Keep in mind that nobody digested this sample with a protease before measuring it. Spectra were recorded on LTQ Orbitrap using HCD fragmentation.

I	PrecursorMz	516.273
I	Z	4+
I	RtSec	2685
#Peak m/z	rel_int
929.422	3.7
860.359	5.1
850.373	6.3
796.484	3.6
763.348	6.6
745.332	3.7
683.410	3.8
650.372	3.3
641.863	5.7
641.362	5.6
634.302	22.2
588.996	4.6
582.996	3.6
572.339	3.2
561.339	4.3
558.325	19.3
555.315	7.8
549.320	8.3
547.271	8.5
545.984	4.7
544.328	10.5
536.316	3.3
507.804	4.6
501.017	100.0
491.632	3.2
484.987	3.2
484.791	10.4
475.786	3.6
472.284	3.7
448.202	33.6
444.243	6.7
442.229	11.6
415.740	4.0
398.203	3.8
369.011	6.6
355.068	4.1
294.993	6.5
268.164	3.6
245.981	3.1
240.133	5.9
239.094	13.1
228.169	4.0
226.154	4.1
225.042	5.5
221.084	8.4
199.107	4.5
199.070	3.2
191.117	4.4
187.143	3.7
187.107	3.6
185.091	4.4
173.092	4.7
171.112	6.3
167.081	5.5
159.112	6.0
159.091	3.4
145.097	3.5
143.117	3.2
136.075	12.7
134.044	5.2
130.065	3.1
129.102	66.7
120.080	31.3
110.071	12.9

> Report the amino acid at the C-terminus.
The residue is aspartate (D).

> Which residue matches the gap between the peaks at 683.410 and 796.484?
The spacing of 113.074 matches leucine or isoleucine (L/I), whose residue mass is 113.084.

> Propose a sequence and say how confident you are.
* TPKDIKLTAFPSESVKEGD: 0.99

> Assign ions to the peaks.
134.044 y1, 448.202 y4, 547.271 y5, 634.302 y6, 763.348 y7, 850.373 y8, 199.107 b2, 442.229 b4, 555.315 b5, 683.410 b6, 796.484 b7, 484.791 b9 2+, 558.325 b10 2+, 650.372 b12 2+, 745.332 y7-H2O, 929.422 y9-H2O, 475.786 b9-H2O 2+, 549.320 b10-H2O 2+, 641.362 b12-H2O 2+, 171.112 a2, 444.243 ESVK internal, 120.080 imm. F, 641.863 b12-H2O 2+ isotope

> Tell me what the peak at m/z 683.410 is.
mz=683.410; ion=b6; description=the first 6 residues (TPKDIK), charge 1+

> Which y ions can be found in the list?
y1, y4, y5, y6, y7 and y8.

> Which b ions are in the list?
b2, b4, b5, b6, b7, b9, b10 and b12.

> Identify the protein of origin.
Vascular cell adhesion protein 1 (VCAM1, P19320), residues 599 to 617.